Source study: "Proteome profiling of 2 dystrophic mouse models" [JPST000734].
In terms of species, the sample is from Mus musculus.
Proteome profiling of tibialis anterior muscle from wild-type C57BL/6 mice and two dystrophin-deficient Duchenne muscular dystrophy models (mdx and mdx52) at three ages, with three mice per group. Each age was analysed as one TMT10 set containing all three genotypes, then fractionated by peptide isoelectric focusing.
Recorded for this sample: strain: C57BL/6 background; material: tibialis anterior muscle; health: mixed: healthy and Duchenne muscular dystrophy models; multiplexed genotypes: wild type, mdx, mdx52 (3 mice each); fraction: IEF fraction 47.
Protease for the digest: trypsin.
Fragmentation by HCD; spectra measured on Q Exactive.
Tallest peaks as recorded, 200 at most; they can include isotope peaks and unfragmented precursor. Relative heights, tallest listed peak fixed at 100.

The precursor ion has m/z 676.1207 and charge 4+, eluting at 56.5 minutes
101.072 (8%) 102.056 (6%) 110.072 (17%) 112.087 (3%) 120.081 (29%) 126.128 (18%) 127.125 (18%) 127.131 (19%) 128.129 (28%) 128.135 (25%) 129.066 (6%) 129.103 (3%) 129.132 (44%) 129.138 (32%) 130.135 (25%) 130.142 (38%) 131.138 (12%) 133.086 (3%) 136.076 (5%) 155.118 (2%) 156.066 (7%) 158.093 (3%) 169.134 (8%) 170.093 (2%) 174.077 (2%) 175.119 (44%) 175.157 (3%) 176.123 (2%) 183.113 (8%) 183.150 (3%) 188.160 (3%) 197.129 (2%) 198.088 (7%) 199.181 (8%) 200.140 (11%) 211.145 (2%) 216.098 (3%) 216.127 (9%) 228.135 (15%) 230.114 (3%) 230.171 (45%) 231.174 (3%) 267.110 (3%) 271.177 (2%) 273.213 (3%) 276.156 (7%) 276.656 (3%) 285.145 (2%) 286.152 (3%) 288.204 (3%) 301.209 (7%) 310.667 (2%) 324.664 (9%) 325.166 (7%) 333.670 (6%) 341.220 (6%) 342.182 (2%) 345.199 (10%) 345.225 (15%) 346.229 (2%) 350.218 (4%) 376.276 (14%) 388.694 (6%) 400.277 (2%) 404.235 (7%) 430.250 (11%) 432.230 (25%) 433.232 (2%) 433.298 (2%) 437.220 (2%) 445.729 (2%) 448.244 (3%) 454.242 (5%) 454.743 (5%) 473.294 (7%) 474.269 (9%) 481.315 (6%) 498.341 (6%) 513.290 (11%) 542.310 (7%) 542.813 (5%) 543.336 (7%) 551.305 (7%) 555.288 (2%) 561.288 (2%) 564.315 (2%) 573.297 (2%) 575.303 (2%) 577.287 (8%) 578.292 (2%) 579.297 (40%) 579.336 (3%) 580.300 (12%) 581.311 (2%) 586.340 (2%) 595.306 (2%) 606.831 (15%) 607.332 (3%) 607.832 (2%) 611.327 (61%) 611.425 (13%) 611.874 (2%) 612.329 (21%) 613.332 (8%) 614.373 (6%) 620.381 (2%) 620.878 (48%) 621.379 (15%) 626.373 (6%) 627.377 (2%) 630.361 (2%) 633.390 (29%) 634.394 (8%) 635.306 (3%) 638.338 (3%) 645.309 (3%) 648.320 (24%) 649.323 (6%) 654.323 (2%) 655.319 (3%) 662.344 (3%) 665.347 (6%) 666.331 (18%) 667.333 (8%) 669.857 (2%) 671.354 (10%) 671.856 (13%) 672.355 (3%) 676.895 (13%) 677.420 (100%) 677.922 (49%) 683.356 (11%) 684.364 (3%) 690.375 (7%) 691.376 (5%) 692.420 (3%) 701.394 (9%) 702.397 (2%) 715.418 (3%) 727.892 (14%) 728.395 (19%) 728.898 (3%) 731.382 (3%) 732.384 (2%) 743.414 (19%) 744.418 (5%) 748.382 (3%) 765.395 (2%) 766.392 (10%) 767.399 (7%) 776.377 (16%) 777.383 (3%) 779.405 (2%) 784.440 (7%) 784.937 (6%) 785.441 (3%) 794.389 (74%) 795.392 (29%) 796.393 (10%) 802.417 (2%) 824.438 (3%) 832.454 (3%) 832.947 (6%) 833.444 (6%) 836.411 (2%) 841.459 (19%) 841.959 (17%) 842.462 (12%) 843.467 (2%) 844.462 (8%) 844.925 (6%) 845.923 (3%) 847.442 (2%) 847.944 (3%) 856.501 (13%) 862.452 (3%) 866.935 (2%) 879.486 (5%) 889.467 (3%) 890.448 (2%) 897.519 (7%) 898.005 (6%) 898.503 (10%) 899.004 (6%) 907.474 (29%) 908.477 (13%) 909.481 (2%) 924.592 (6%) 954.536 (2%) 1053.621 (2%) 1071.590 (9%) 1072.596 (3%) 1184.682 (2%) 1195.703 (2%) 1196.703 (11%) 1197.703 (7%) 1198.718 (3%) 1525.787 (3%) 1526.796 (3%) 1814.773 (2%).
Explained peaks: 175.119 is y1 +R; 345.225 is y3 +AV; 474.269 is y4 +E; 611.327 is y5 +H; 542.310 is y7 2+ +K[TMT6plex]D; 606.831 is y8 2+ +E; 671.354 is y9 2+ +E; 727.892 is y10 2+ +L; 784.440 is y11 2+ +L; 841.459 is y12 2+ +N; 898.005 is y13 2+ +I; 954.536 is y14 2+ +L; 345.199 is b1 +[TMT6plex]-D; 432.230 is b2 +S; 579.297 is b3 +F; 666.331 is b4 +S; 794.389 is b5 +Q; 907.474 is b6 +L; 158.093 is y1-NH3; 662.344 is y9-H2O 2+; 832.454 is y12-H2O 2+; 832.947 is y12-NH3 2+; 561.288 is b3-H2O; 648.320 is b4-H2O; 776.377 is b5-H2O; 889.467 is b6-H2O; 890.448 is b6-NH3; 404.235 is a2; 551.305 is a3; 638.338 is a4; 766.392 is a5; 198.088 is int. SQ-H2O; 200.140 is int. IN-CO; 216.098 is int. SQ; 228.135 is int. IN; 267.110 is int. HE; 341.220 is int. LIN; 473.294 is int. K[TMT6plex]D; 731.382 is int. EEK[TMT6plex]D; 101.072 is immonium Q; 102.056 is immonium E; 110.072 is immonium H; 112.087 is immonium R-NH3; 120.081 is immonium F; 230.171 is whole tag; 126.128 is reporter; 127.125 is reporter; 127.131 is reporter; 128.129 is reporter; 128.135 is reporter; 129.132 is reporter; 129.138 is reporter; 130.135 is reporter; 130.142 is reporter; 131.138 is reporter; 176.123 is y1 isotope; 231.174 is whole tag isotope; 346.229 is y3 isotope; 433.232 is b2 isotope; 542.813 is y7 2+ isotope; 580.300 is b3 isotope; 607.332 is y8 2+ isotope; 607.832 is y8 2+ 2nd isotope; 612.329 is y5 isotope; 613.332 is y5 2nd isotope; 649.323 is b4-H2O isotope; 667.333 is b4 isotope; 671.856 is y9 2+ isotope; 672.355 is y9 2+ 2nd isotope; 728.395 is y10 2+ isotope; 728.898 is y10 2+ 2nd isotope; 732.384 is int. EEK[TMT6plex]D isotope; 767.399 is a5 isotope; 777.383 is b5-H2O isotope; 784.937 is y11 2+ isotope; 785.441 is y11 2+ 2nd isotope; 795.392 is b5 isotope; 796.393 is b5 2nd isotope; 833.444 is y12-NH3 2+ isotope; 841.959 is y12 2+ isotope; 842.462 is y12 2+ 2nd isotope; 898.503 is y13 2+ isotope; 899.004 is y13 2+ 2nd isotope; 908.477 is b6 isotope; 909.481 is b6 2nd isotope
Possible identities:
1. [TMT6plex]-DSFSQLINLLEEK[TMT6plex]DHEAVR 99%
Chemical formula: C113[13C]8H195N29[15N]2O38
Monoisotopic mass: 2700.4488 Da
Error: +1.8 ppm
Share of listed intensity explained: 60%
Taxon: Mus musculus
Measured neutral mass: 2700.454 Da